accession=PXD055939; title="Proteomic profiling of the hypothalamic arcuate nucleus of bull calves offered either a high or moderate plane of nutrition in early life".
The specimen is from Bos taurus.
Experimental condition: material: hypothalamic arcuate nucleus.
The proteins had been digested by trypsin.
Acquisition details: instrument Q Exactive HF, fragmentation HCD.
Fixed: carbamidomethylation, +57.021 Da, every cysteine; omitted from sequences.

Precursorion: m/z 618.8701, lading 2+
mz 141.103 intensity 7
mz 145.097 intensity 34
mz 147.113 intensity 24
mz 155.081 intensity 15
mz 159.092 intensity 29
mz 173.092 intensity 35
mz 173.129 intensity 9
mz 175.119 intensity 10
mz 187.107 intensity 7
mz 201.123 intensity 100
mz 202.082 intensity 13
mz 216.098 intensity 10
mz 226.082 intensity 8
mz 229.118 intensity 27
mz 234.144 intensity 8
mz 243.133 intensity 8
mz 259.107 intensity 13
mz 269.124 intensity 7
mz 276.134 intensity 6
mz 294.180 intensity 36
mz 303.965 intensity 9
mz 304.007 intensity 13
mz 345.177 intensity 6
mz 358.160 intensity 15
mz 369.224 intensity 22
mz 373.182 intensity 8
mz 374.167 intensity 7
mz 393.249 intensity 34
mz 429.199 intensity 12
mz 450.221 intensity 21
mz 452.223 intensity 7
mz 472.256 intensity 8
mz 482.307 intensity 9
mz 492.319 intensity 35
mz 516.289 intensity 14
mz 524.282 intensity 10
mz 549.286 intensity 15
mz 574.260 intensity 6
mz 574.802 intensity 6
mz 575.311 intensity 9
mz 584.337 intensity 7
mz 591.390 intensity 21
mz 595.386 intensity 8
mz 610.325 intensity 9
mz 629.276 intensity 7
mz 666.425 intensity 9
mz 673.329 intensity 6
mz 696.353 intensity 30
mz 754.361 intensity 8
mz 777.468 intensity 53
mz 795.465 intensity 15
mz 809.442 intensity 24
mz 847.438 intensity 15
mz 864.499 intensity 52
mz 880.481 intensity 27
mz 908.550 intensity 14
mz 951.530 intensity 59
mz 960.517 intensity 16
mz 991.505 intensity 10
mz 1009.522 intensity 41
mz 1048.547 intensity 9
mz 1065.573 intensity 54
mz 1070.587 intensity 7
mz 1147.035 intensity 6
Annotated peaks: y1 (175.119) | y3 (369.224) | y4 (482.307) | y5 (595.386) | y6 (666.425) | y7 (795.465) | y8 (908.550) | b2 (201.123) | y7-H2O (777.468) | a2 (173.129)
Likeliest peptide: LSQLEALLPPR
Conf.: secure, 99%
PTMs: none; Elemental formula: C56H97N15O16; Calculated monoisotopic mass: 1235.7238 Da; Backbone bonds with an ion: 8 of 10; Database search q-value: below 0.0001; Protein: DnaJ heat shock protein family (Hsp40) member A4 (DNAJA4, F1N6Q0); Position in protein: 522-532; Organism: Bos taurus
Probably co-isolated: ATNSSWVVVFK/2 at m/z 619.33, with y1 (147.113) | b2 (173.092) | y2 (294.180) | b4 (374.167) | y3 (393.249) | y4 (492.319) | y7 (864.499) | y8 (951.530) | y9 (1065.573)